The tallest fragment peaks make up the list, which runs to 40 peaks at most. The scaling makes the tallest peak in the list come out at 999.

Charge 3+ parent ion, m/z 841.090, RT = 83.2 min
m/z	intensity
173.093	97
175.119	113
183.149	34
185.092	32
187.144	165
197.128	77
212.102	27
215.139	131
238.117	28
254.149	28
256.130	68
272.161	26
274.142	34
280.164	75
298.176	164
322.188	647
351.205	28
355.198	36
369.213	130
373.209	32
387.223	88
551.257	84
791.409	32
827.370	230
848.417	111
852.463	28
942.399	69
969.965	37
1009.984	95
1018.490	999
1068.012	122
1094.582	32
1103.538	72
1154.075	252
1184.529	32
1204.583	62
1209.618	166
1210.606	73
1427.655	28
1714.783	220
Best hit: LTTAVPNELRIELEDFENDFR
Probability correct: 0.99
Mods: none | Calculated monoisotopic mass: 2520.2496 Da | Explained intensity: 83% | Source protein: Fibrinogen C-terminal domain-containing protein (DPMN_008971, A0A9D4RXT6) | Protein positions: 228-248 | Observed mass: 2520.248 Da
Ions assigned: 173.093 (int. TA) | 175.119 (y1) | 187.144 (a2) | 197.128 (b2-H2O) | 212.102 (int. PN) | 215.139 (b2) | 254.149 (int. TAV-H2O) | 256.130 (int. TTA-H2O) | 272.161 (int. TAV) | 274.142 (int. TTA) | 298.176 (b3-H2O) | 322.188 (y2) | 369.213 (b4-H2O) | 373.209 (int. TTAV) | 387.223 (b4) | 551.257 (y4) | 827.370 (y6) | 848.417 (y13++) | 942.399 (y7) | 969.965 (y15++) | 1009.984 (y16-NH3++) | 1018.490 (y16++) | 1068.012 (y17++) | 1103.538 (y18++) | 1154.075 (y19++) | 1184.529 (y9) | 1204.583 (y20++)

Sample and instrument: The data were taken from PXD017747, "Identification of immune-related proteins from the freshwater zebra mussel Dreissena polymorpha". The analysed material came from Dreissena polymorpha. Proteolysis was carried out with trypsin. Instrument of acquisition: Q Exactive HF.